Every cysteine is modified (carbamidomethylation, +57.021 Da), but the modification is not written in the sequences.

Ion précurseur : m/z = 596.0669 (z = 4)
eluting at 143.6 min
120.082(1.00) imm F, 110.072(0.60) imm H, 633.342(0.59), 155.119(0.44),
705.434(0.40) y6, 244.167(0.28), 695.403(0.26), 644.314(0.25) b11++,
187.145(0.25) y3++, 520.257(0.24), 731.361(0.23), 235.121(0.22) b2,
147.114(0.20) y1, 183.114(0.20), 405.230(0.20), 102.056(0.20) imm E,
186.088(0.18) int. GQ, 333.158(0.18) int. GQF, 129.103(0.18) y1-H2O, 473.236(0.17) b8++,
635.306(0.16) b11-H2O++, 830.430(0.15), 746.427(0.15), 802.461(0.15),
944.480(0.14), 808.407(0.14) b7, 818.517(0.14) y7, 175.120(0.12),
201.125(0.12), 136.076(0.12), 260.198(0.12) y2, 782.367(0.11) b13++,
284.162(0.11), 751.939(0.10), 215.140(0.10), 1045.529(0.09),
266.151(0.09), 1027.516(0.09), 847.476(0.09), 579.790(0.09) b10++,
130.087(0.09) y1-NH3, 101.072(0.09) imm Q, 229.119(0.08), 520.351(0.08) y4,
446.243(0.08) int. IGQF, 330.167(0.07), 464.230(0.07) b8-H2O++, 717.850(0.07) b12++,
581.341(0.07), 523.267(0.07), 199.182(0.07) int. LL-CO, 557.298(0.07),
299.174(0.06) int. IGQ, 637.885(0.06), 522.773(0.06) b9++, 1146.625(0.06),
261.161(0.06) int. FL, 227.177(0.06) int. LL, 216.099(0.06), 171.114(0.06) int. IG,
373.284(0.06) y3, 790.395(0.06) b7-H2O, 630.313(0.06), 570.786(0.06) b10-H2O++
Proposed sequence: HPDFTPIHVNEFEIGQFLLK - high
PTMs: none; Explained intensity: 55%; Cleavages seen: 13 of 19; Protein match: Small ribosomal subunit protein mS29 (CAALFM_C602370CA, A0A1D8PPW1); Position in protein: 325-344; Taxon: Candida albicans

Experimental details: Origin (species): Candida albicans. Experimental condition: material: isolated mitochondria; extract: FASP trypsin digest. The digesting enzyme was trypsin. Measured on LTQ Orbitrap Elite (HCD).